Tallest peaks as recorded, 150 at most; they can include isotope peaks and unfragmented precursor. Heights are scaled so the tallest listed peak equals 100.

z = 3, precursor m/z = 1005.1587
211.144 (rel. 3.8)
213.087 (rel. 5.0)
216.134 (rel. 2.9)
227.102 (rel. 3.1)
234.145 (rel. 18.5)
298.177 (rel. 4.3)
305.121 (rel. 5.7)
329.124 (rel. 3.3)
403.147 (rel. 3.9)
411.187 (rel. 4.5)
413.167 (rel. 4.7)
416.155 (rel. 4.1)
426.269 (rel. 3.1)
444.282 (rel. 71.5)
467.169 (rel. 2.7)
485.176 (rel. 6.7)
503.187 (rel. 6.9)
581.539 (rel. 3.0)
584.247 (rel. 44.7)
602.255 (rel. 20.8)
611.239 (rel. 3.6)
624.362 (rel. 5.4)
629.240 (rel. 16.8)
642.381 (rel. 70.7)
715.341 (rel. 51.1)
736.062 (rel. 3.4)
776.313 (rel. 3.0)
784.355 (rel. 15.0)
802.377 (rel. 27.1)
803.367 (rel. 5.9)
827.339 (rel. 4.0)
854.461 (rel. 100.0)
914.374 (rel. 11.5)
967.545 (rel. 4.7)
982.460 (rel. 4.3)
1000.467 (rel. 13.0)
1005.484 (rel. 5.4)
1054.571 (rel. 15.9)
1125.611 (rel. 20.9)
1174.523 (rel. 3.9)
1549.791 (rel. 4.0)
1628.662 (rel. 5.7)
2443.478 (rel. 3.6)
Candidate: (+27.99)-HYSSVLSPTPEADTDFIASLPDPTPLSK (highly likely)
PTMs: formylation on the N-terminus
Formula: C135H205N31O47
Error: -2.0 ppm
Matched intensity: 89%
Backbone bonds with an ion: 14 of 27
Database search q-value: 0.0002
From protein: Cut9 interacting protein Scn1 (SMACR_01680, A0A8S8ZYQ2)
Order not shown by the fragments: H1-Y2, P8-T9, P10-I17, P21-D22, P23-T24, P25-L26, S27-K28
Peak identities: 854.461 y(8), 444.282 y(4), 642.381 y(6), 715.341 b(6), 584.247 b(5)-H2O, 802.377 b(7), 1125.611 y(11), 602.255 b(5), 234.145 y(2), 629.240 PEADTD internal, 1054.571 y(10), 784.355 b(7)-H2O, 1000.467 b(9), 503.187 b(4), 485.176 b(4)-H2O, 213.087 PD internal, 967.545 y(9), 413.167 PEAD internal, 411.187 PDPT internal, 298.177 LSP internal, 982.460 b(9)-H2O, 416.155 b(3), 403.147 ADTD internal, 211.144 LP internal, 329.124 b(2), 426.269 y(4)-H2O, 227.102 PE internal, 216.134 y(2)-H2O

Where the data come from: Source organism: Sordaria macrospora. Experimental condition: material: mycelium, biotin affinity-enriched proteins; medium: Biomalt maize medium. The protein sample was treated with trypsin for digestion. Spectra from Q Exactive HF. Fragment peaks have been charge-reduced to 1+ wherever their charge could be determined.